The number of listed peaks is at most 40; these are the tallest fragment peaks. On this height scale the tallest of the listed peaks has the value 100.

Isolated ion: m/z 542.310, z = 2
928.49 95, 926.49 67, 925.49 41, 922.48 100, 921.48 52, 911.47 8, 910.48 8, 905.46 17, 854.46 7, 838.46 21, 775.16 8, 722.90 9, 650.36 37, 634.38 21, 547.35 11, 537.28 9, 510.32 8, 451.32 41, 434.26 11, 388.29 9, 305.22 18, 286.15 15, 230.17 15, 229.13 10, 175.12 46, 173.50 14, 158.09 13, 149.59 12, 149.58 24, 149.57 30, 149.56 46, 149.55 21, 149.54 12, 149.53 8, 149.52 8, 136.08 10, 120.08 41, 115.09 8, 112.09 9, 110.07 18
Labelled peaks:
- y1+, 175.12
- Imm-F, 120.08
- y6+, 650.36
- b5+, 838.46
- b3+, 634.38
- tag ion, 305.22
- y3-NH3+, 286.15
- y1-NH3+, 158.09
- b1+, 434.26
- b2+, 547.35
- y2-NH3+, 229.13
- y5+, 537.28
- Imm-R-NH3, 112.09
Top hit: (tmtpro)-ELSFGAR
Certainty: 99%
PTMs: a TMTpro tag on the N-terminus
Elemental formula: C42[13C]7H79N11[15N]2O14
Theoretical neutral mass: 1082.6045 Da
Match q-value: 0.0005
Protein: Uridine 5'-monophosphate synthase (Umps, P13439)
Organism: Mus musculus

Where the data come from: The sample is from Mus musculus. Cleaved with trypsin. Instrument: Orbitrap Fusion, HCD.